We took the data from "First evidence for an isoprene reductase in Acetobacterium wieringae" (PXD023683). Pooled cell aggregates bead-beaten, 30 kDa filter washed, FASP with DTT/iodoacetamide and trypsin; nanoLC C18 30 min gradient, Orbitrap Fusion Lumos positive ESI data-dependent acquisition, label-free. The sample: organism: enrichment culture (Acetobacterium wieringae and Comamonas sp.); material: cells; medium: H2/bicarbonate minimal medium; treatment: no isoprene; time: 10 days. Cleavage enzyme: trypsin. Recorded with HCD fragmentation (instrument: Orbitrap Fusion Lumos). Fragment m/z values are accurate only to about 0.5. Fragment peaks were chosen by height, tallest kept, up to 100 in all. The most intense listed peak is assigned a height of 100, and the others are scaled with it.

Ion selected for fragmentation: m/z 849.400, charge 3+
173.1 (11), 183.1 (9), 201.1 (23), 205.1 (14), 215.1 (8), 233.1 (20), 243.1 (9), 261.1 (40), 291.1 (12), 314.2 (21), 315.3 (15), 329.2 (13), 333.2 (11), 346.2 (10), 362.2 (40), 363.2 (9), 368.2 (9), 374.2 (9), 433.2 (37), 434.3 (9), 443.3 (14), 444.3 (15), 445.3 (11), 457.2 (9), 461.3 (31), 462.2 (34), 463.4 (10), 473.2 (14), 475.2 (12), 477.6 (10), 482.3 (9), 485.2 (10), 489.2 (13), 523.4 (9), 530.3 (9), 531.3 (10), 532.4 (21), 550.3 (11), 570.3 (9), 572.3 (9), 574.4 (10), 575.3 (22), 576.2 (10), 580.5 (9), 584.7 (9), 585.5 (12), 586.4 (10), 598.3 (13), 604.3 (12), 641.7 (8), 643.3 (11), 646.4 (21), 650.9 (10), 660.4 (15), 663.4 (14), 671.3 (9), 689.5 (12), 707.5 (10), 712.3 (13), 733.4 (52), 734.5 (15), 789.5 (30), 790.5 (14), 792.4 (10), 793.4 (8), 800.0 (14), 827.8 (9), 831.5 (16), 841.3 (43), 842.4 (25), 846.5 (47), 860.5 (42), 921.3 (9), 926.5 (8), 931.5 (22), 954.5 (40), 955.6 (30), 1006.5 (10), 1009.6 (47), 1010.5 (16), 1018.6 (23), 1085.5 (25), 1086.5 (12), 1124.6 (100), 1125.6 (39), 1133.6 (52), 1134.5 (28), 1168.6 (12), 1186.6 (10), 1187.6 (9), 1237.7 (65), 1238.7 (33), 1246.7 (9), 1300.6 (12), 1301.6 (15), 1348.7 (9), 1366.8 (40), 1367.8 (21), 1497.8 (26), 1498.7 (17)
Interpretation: MTDHINEIMTNIDSAAEQVAAGSK
Conf.: 0.99
Chemical formula: C104H172N30O40S2
Theoretical neutral mass: 2545.1789 Da
Measured neutral mass: 2545.178 Da
Order taken from the database: M1-T2, D3-H4, G22-K24
Labelled peaks: 1133.6 y_12+, 841.3 b_7+, 860.5 y_9+, 362.2 y_4+, 954.5 b_8+, 433.2 y_5+, 789.5 y_8+, 955.6 b_8+ M+1, 1134.5 y_12+ M+1, 1085.5 b_9+, 1018.6 y_11+, 931.5 y_10+, 532.4 y_6+, 233.1 b_2+, 660.4 y_7+, 205.1 a_2+, 790.5 y_8+ M+1, 598.3 b_5+, 712.3 b_6+, 1168.6 b_10-H2O+, 1086.5 b_9+ M+1, 1300.6 b_11+, 291.1 y_3+, 643.3 y_7-NH3+, 650.9 b_11++, 485.2 b_4+, 1186.6 b_10+, 707.5 b_12++, 434.3 y_5+ M+1, 243.1 b_4++, 570.3 a_5+, 1187.6 b_10+ M+1, 363.2 y_4+ M+1, 1246.7 y_13+, 215.1 b_2-H2O+, 926.5 a_8+